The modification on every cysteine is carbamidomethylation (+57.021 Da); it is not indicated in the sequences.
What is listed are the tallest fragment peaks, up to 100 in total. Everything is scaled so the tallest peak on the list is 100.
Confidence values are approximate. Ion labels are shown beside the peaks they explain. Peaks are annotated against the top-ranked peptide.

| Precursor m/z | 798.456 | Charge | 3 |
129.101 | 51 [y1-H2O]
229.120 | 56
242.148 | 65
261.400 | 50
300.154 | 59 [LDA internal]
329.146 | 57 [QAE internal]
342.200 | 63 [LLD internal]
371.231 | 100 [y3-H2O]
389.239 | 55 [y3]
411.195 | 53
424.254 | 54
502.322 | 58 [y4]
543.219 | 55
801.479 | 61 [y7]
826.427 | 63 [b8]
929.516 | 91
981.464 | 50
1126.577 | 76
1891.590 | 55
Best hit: QGLGIDELLDAILLQAEVLELK [60%]
Neutral mass: 2392.346 Da

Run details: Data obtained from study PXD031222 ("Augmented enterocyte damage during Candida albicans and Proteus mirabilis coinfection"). The study's record names Candida albicans and Proteus mirabilis HI4320. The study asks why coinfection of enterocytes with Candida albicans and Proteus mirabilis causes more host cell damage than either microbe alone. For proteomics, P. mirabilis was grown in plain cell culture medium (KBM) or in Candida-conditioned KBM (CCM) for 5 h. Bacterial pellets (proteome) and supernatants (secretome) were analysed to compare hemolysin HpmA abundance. Sample details: strain: HI4320; medium: KBM cell culture medium; treatment: none (unconditioned medium); time: 5 h. Enzyme: trypsin. The instrument was Q Exactive HF.